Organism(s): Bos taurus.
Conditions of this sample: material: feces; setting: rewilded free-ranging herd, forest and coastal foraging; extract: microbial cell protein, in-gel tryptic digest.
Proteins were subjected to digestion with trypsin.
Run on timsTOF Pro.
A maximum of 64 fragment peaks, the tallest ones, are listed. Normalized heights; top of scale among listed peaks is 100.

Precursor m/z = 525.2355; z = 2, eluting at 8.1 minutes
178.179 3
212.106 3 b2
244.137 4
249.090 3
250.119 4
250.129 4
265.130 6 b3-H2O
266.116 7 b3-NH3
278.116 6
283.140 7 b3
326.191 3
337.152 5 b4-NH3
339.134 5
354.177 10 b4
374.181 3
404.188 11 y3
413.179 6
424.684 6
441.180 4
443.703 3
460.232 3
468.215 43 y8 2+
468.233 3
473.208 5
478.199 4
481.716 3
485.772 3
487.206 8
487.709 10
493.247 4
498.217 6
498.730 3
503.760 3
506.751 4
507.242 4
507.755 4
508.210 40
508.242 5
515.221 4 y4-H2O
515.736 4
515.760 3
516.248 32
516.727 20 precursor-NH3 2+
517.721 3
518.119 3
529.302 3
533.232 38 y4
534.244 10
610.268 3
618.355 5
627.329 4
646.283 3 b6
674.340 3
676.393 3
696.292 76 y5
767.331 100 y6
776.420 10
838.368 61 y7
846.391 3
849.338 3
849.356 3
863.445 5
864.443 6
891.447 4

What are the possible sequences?
1. NPAAYENDR, probability 0.99